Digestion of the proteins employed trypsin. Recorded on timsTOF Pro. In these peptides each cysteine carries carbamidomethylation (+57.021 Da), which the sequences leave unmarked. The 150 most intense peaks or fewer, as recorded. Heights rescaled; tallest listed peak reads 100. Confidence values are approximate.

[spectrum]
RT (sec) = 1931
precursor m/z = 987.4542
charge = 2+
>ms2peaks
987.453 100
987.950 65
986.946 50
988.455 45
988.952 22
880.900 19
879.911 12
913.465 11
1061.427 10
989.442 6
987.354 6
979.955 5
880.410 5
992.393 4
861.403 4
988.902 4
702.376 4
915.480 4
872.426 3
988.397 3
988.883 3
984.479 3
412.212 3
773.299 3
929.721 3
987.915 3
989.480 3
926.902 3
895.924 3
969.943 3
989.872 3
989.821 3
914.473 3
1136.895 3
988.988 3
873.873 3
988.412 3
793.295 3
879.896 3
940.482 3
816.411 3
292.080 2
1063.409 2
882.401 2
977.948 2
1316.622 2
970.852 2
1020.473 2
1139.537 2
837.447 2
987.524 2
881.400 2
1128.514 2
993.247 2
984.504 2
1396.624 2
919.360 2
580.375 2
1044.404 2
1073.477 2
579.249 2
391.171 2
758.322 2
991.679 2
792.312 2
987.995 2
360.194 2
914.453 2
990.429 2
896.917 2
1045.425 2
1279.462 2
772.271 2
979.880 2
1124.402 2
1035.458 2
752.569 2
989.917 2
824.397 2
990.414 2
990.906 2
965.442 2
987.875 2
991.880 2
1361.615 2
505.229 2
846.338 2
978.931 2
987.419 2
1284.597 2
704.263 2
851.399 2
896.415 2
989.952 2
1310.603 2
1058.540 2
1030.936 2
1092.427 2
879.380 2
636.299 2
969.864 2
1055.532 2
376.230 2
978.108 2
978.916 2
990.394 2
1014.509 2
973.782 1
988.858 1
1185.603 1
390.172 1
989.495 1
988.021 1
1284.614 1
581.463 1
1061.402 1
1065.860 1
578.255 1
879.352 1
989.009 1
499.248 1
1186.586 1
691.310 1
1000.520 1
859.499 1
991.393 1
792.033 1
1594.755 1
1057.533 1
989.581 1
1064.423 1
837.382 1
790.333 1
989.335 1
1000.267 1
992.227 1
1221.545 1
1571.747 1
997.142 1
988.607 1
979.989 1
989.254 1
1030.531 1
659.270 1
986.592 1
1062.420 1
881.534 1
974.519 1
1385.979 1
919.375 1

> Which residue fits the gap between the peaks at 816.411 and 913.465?
The observed gap, 97.054, agrees with the residue mass of proline (P), 97.053.

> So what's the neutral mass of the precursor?
1972.894 Da, obtained as 2 × (m/z − 1.00728).

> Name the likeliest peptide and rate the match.
SQPVSCMEAAPNPTESLR, 0.90

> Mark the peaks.
412.212 -> b4, 499.248 -> b5, 659.270 -> b6, 702.376 -> y6, 773.299 -> b7-17, 790.333 -> b7, 816.411 -> y7, 879.911 -> y16(2+), 880.410 -> y16(2+) isotope, 913.465 -> y8, 914.473 -> y8 isotope, 919.360 -> b8, 978.931 -> precursor-17(2+), 984.504 -> y9, 987.453 -> precursor(2+), 990.394 -> b9, 1044.404 -> b10-17, 1055.532 -> y10, 1061.427 -> b10

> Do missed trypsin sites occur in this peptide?
There are none.

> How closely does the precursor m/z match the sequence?
By calculation the m/z is 987.4564, which means an error of -2.2 ppm.